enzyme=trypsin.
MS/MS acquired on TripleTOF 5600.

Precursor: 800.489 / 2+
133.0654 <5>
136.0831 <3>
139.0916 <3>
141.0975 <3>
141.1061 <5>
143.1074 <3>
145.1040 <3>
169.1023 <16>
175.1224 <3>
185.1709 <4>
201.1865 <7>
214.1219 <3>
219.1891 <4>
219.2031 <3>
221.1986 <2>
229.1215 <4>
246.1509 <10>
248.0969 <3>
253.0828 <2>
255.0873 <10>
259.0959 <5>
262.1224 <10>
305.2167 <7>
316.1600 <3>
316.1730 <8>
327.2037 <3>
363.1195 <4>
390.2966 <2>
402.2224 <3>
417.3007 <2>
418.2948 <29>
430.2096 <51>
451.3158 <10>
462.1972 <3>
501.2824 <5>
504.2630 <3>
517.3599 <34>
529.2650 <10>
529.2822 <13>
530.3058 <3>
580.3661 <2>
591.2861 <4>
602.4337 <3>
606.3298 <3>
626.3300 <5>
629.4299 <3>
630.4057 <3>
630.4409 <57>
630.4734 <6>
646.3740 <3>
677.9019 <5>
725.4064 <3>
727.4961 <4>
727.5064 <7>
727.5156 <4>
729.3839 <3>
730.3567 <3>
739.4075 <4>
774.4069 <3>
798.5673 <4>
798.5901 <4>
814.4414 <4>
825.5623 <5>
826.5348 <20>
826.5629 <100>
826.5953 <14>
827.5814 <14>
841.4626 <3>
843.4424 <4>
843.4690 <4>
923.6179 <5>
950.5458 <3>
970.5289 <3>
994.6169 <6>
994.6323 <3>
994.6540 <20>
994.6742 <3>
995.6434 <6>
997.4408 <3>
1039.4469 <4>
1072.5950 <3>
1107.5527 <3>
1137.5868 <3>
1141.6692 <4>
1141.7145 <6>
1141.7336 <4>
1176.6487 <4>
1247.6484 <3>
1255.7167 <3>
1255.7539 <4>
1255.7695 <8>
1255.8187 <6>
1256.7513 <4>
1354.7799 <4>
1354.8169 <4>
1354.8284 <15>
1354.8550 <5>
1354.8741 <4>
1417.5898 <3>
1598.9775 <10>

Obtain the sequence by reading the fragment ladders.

The neutral mass is 1598.963 Da for the 2+ precursor at m/z 800.489.

y ions read from the C-terminal end; the starting point is water plus a proton (19.018):
y(n) 606.3298: +587.3120 = an unassigned stretch
y(n) 774.4069: +168.0771 = a gap that may be A + P (this step gives no order)
y(n) 970.5289: +196.1220 = a gap that may be P + V (this step gives no order)
The gap from the last y ion to the whole peptide (MH+) is 629.44, which corresponds to an unassigned stretch

We read the b series from the N-terminus, starting from a proton (1.007):
b1 418.2948: +417.2875 = L/I with the terminal +304.21
b2 517.3599: +99.0651 = V
b3 630.4409: +113.0810 = L/I
b4 727.5064: +97.0655 = P
b5 826.5629: +99.0565 = V
b6 923.6179: +97.0550 = P
b7 994.6540: +71.0361 = A
b8 1141.7336: +147.0796 = F
b9 1255.7695: +114.0359 = N
b10 1354.8284: +99.0589 = V
MH+ minus water minus the last b ion: 227.13 = a gap that may be A + R, or L/I + N, or Q + V (this step gives no order)

Putting the steps together: (itraq8)-LVLPVPAFNV[227.13 Da]. This is not a full sequence. I and L are not distinguished.

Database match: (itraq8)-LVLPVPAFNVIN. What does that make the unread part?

227.13 Da is IN, whose residues add up to 227.127.
Whole peptide: calculated 1598.970 Da, measured 1598.963.

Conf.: high
Peak assignments:
826.5629 b5
630.4409 b3
517.3599 b2
418.2948 b1
994.6540 b7
1354.8284 b10
1255.7695 b9
727.5064 b4
626.3300 internal PVPAFN
923.6179 b6
1141.7336 b8
798.5673 a5
229.1215 y2-17
774.4069 y7
970.5289 y9
606.3298 y5
390.2966 a1